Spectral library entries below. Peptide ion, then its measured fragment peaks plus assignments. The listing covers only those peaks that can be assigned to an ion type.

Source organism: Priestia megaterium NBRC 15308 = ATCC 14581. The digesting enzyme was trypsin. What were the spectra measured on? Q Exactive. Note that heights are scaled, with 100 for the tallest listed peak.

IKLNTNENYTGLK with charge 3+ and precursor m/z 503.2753
-----
(224.176,10%) <b2-H2O>
(242.186,21%) <b2>
(260.197,26%) <y2>
(317.218,99%) <y3>
(407.227,10%) <b7^2+>
(418.266,100%) <y4>
(552.350,5%) <b5-H2O>
(563.318,6%) <y5-H2O>
(581.331,84%) <y5>
(678.347,33%) <y6-NH3>
(684.409,4%) <b6>
(695.371,86%) <y6>
(806.408,8%) <y7-H2O>
(824.415,16%) <y7>
-----
How sure: 0.99

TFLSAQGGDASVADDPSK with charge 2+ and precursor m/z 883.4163
-----
(129.102,8%) <y1-H2O>
(130.086,4%) <y1-NH3>
(147.113,13%) <y1>
(173.129,3%) <internal LS-CO>
(183.113,4%) <internal LS-H2O>
(185.092,4%) <internal PS>
(200.103,5%) <internal AQ>
(201.123,14%) <internal LS>
(216.135,4%) <y2-H2O>
(221.128,100%) <a2>
(234.145,8%) <y2>
(249.123,54%) <b2>
(301.115,2%) <internal GGDA>
(313.186,11%) <y3-H2O>
(331.197,76%) <y3>
(344.196,2%) <b3-H2O>
(362.208,6%) <b3>
(431.225,3%) <b4-H2O>
(446.224,18%) <y4>
(502.264,5%) <b5-H2O>
(561.249,8%) <y5>
(632.289,21%) <y6>
(731.359,8%) <y7>
(818.380,10%) <y8>
(889.428,13%) <y9>
(1061.481,5%) <y11>
(1118.499,26%) <y12>
(1229.527,8%) <y13-NH3>
-----
How sure: 0.99